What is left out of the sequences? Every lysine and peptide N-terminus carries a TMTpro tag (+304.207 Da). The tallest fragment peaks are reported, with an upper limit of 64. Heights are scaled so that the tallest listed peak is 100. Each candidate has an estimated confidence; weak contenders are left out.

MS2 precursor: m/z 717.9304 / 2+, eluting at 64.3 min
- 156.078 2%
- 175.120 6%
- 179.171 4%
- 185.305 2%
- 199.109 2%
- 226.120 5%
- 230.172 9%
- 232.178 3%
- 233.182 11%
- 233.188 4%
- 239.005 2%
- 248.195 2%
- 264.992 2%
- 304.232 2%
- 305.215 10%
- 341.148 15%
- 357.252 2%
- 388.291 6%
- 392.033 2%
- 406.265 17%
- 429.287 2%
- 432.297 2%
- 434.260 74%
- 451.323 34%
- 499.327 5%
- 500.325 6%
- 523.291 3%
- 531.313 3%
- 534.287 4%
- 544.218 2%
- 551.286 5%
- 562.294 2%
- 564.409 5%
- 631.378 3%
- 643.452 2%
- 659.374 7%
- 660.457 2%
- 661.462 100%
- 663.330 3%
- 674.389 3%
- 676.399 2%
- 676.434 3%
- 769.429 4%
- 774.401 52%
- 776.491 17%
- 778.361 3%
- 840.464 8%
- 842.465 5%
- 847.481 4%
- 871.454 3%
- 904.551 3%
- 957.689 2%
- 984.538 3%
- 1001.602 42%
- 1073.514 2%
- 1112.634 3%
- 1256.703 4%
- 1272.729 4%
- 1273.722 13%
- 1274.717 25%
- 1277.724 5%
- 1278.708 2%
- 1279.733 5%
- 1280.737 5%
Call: EPQDPLK
Est. probability: 99%
Modified residues: only the fixed ones | Backbone bonds with an ion: 6 of 6 | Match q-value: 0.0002 | Taxon: Mus musculus | Observed mass: 1433.846 Da
Peak identities: 226.12 (internal-PQ), 305.22 (intact tag), 341.15 (internal-PQD), 406.27 (a1), 434.26 (b1), 451.32 (y1), 531.31 (b2), 551.29 (internal-PQDPL), 564.41 (y2), 631.38 (a3), 643.45 (y3-H2O), 659.37 (b3), 661.46 (y3), 774.40 (b4), 776.49 (y4), 871.45 (b5), 904.55 (y5), 984.54 (b6), 1001.60 (y6)

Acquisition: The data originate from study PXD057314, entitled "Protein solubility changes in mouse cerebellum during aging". Source organism: Mus musculus. The sample: run type: fraction series; material: cerebellum; fraction: 54. Cleavage enzyme: trypsin. The fragmentation method was HCD, and the measurements were made on Orbitrap Exploris 480.